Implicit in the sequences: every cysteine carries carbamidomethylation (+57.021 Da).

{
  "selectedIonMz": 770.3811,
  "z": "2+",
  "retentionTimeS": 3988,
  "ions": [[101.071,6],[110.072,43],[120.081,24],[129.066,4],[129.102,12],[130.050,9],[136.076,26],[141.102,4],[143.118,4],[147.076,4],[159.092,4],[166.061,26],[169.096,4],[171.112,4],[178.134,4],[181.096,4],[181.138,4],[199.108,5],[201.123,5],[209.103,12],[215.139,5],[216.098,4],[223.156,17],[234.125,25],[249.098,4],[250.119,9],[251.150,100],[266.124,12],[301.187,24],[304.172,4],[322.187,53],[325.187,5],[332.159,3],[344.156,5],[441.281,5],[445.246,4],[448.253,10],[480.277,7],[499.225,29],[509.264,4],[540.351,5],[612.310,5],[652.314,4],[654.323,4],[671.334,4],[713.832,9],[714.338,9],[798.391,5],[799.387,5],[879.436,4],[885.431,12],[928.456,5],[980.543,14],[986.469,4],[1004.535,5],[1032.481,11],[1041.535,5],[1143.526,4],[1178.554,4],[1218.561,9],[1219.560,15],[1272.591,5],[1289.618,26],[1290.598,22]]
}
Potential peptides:
  LHAWFSWLHQSQ	firm, 99%
Mods: none
Molecular formula: C74H98N20O17
Calculated mass: 1538.7419 Da
Precursor error: +3.7 ppm
Intensity explained: 59%
Bonds covered: 9 of 11
Protein match: Mannosyl-oligosaccharide glucosidase (MOGS, Q13724)
Residues: 541-552
Protein's organism: Homo sapiens
Precursor neutral mass: 1538.748 Da
Residues the ladder does not order: H9-S11
Marked peaks: Imm-Q (101.07); Imm-H (110.07); Imm-F (120.08); y1-H2O (129.07); y1-NH3 (130.05); y1 (147.08); Imm-W (159.09); internal-HA (209.10); y2-H2O (216.10); a2 (223.16); b2 (251.15); internal-HQ (266.12); b3-H2O (304.17); b3 (322.19); y3-H2O (344.16); y4 (499.23); y5 (612.31); y11++ (713.83); y11++ 13C (714.34); y6 (798.39); y7 (885.43); b7 (928.46); y8 (1032.48); b8 (1041.54); y9 (1218.56); y10-NH3 (1272.59); y10 (1289.62)

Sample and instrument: The sample was sourced from Homo sapiens. Experimental condition: extract: diGly (K-epsilon-GG) ubiquitin remnant enrichment; method: triplex SILAC (light/medium/heavy), basic reversed-phase fractionation, Q Exactive; silac mix: light DMSO, medium lenalidomide 1 uM, heavy lenalidomide 10 uM; fraction: 5. Fragmentation technique: HCD.